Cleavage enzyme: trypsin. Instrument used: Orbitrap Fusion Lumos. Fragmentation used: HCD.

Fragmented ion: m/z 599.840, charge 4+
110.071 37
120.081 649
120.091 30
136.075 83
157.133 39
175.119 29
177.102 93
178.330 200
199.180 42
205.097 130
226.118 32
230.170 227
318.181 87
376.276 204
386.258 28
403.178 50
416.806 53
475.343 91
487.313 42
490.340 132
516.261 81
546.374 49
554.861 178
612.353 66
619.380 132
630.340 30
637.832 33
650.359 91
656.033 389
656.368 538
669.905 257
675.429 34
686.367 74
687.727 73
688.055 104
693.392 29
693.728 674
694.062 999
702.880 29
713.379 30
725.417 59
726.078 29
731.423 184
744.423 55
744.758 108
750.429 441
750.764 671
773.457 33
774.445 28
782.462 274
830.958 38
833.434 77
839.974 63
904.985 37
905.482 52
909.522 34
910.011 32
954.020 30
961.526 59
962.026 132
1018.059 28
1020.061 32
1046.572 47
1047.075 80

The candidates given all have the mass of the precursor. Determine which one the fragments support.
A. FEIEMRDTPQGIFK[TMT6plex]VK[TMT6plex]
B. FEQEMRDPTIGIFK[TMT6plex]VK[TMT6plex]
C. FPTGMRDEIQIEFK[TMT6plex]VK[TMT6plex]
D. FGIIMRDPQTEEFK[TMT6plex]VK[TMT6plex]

D. The matched b and y ions number 5 for A, 5 for B, 7 for C and 17 for D.

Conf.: 0.99
Peaks accounted for: 120.081 (imm. F); 177.102 (a2+); 205.097 (b2+); 226.118 (int PQ); 230.170 (whole tag); 318.181 (b3+); 376.276 (y1+); 403.178 (int MRD); 416.806 (y3++); 475.343 (y2+); 490.340 (y4++); 516.261 (int IMRD); 554.861 (y5++); 612.353 (y11+++); 619.380 (y6++); 656.033 (y12+++); 656.368 (y12+++ isotope); 669.905 (y7++); 693.728 (y13+++); 694.062 (y13+++ isotope); 725.417 (y8-NH3++); 731.423 (y14+++); 750.429 (y15+++); 750.764 (y15+++ isotope); 773.457 (y9-H2O++); 782.462 (y9++); 833.434 (b7+); 839.974 (y10++)